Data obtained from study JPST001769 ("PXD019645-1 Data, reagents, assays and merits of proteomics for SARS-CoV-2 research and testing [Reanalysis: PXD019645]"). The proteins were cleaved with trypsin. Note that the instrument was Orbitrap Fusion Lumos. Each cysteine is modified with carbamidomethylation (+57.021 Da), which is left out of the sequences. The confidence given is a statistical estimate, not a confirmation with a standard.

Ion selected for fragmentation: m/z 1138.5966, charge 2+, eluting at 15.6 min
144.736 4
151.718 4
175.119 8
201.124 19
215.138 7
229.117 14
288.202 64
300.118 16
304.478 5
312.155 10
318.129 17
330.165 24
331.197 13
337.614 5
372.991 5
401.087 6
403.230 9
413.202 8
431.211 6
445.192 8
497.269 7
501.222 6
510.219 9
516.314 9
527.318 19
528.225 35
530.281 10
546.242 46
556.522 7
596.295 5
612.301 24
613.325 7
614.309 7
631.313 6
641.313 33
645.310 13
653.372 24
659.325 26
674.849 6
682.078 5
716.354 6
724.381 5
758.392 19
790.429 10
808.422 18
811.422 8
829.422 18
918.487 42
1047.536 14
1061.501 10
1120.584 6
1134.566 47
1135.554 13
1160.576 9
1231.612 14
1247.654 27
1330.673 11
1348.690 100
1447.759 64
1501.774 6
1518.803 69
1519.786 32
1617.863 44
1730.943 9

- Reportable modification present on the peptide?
  No modifications to list.

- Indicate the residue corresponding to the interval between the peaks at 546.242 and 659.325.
  The spacing of 113.083 matches leucine or isoleucine (L/I), whose residue mass is 113.084.

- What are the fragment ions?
  175.119,y1 +R
288.202,y2 +L
403.230,y3 +D
516.314,y4 +L
653.372,y5 +H
790.429,y6 +H
918.487,y8 +GA
1047.536,y9 +E
1134.566,y10 +S
1247.654,y11 +I
1348.690,y12 +T
674.849,y12 2+
1447.759,y13 +V
724.381,y13 2+
1518.803,y14 +A
1617.863,y15 +V
1730.943,y16 +L
229.117,b2 +DI
330.165,b3 +T
445.192,b4 +D
546.242,b5 +T
659.325,b6 +L
758.392,b7 +V
829.422,b8 +A
1330.673,y12-H2O
1501.774,y14-NH3
312.155,b3-H2O
528.225,b5-H2O
641.313,b6-H2O
811.422,b8-H2O
201.124,a2
215.138,int IT
300.118,int TDT-H2O
318.129,int TDT
431.211,int ITDT

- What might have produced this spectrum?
  DITDTLVAVTISEGAHHLDLR
Conf.: 0.99

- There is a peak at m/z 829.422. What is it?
  m/z 829.422 is identified as b8, representing the first 8 residues (DITDTLVA), charge 1+.

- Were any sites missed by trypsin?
  None were missed.